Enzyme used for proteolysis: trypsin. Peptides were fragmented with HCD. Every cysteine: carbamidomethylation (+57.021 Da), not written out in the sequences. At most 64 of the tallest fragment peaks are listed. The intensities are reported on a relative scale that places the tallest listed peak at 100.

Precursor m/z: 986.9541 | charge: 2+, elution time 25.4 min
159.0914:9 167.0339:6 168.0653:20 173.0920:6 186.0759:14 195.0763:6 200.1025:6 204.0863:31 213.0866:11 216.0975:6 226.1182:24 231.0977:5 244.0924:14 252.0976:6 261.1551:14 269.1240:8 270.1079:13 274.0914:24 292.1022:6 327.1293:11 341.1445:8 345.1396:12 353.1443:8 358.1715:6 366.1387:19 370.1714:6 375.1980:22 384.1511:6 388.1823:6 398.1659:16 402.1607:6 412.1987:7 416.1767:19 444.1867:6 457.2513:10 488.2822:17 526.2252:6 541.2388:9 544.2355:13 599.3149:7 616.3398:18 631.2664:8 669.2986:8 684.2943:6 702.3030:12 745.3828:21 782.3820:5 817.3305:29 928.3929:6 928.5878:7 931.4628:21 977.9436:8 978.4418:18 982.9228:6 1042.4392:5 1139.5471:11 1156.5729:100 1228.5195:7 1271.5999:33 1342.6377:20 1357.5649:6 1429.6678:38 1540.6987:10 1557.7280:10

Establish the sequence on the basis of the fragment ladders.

The precursor m/z of 986.9541 at charge 2+ translates to a neutral mass of 1971.894 Da.

y-ion ladder, read starting at the C-terminus, from H2O plus a proton (19.018):
y2 261.1551: +242.1373 = a gap that fits E + L/I, or K + N (order open)
y3 375.1980: +114.0429 = N
y4 488.2822: +113.0842 = L/I
y5 616.3398: +128.0576 = Q
y6 745.3828: +129.0430 = E
y7 931.4628: +186.0800 = W
y9 1156.5729: +225.1101 = a gap that fits P + Q (order open)
y10 1271.5999: +115.0270 = D
y11 1342.6377: +71.0378 = A
y12 1429.6678: +87.0301 = S
y13 1557.7280: +128.0602 = Q
From the last y ion to the intact peptide (MH+): 415.17 = a stretch that the mass alone does not identify

b-ion ladder, read starting at the N-terminus, from a single proton (1.007):
b ion 244.0924: +243.0851 = a gap that fits D + Q, or E + N, or G + W (order open)
b ion 345.1396: +101.0472 = T
b ion 416.1767: +71.0371 = A
b ion 544.2355: +128.0588 = Q
b ion 631.2664: +87.0309 = S
b ion 702.3030: +71.0366 = A
b ion 817.3305: +115.0275 = D
b ion 1042.4392: +225.1087 = a gap that fits P + Q (order open)
b ion 1228.5195: +186.0803 = W
b ion 1357.5649: +129.0454 = E

That gives <gap 243.0851>TAQSAD<gap 225.1087>WEQLN<gap 242.1373>; these steps do not settle the rest. L = Leu or Ile.

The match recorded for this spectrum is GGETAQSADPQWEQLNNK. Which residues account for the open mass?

GGE weighs 243.086, for the gap of 243.0851.
PQ weighs 225.111, for the gap of 225.1087.
NK weighs 242.138, for the gap of 242.1373.
Its calculated mass is 1971.892 Da, and the precursor gives 1971.894.

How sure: 99%
Fragment annotation: 159.0914: Imm-W; 173.0920: TA internal; 200.1025: AQ internal; 213.0866: DP internal; 216.0975: a3; 226.1182: PQ internal; 231.0977: ET internal; 244.0924: b3; 261.1551: y2; 327.1293: b4-H2O; 341.1445: DPQ internal; 345.1396: b4; 358.1715: y3-NH3; 375.1980: y3; 388.1823: a5; 398.1659: b5-H2O; 402.1607: QSAD internal; 412.1987: PQW internal; 416.1767: b5; 444.1867: QWE internal; 488.2822: y4; 526.2252: b6-H2O; 541.2388: PQWE internal; 544.2355: b6; 599.3149: y5-NH3; 616.3398: y5; 631.2664: b7; 669.2986: PQWEQ internal; 684.2943: b8-H2O; 702.3030: b8; 745.3828: y6; 782.3820: PQWEQL internal; 817.3305: b9; 931.4628: y7; 977.9436: p-H2O++; 978.4418: p-NH3++; 1042.4392: b11; 1139.5471: y9-NH3; 1156.5729: y9; 1228.5195: b12; 1271.5999: y10; 1342.6377: y11; 1357.5649: b13; 1429.6678: y12; 1540.6987: y13-NH3; 1557.7280: y13